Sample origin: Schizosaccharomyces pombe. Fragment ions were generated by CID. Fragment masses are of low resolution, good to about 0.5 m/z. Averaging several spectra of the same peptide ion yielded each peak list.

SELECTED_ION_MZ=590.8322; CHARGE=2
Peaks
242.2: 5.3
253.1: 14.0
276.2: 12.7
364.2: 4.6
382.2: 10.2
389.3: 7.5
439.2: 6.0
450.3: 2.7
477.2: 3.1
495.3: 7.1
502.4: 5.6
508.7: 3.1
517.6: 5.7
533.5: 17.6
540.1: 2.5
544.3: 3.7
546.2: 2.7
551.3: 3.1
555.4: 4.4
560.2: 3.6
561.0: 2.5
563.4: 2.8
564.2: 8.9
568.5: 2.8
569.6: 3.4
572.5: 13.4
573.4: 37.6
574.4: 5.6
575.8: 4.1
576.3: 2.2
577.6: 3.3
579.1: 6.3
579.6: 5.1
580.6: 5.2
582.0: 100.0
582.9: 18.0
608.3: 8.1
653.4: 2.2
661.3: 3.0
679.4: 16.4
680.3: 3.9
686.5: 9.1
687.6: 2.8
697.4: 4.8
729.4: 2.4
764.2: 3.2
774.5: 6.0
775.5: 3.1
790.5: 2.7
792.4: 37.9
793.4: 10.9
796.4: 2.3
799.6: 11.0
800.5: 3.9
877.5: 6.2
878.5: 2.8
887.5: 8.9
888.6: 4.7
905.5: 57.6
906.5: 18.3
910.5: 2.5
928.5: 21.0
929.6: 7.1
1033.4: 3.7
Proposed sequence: DHELLAIIKE, 99%
Theoretical neutral mass: 1179.6499 Da; Share of listed intensity explained: 76%; Cleavages seen: 8 of 9; Residues the ladder does not order: K9-E10
Fragment matches:
276.2 y2
389.3 y3
502.4 y4
573.4 y5
686.5 y6
799.6 y7
928.5 y8
533.5 y9 2+
253.1 b2
382.2 b3
495.3 b4
608.3 b5
679.4 b6
792.4 b7
905.5 b8
555.4 y5-H2O
364.2 b3-H2O
477.2 b4-H2O
661.3 b6-H2O
774.5 b7-H2O
887.5 b8-H2O
582.0 parent-H2O 2+
574.4 y5 iso1
680.3 b6 iso1
687.6 y6 iso1
775.5 b7-H2O iso1
793.4 b7 iso1
800.5 y7 iso1
888.6 b8-H2O iso1
906.5 b8 iso1
929.6 y8 iso1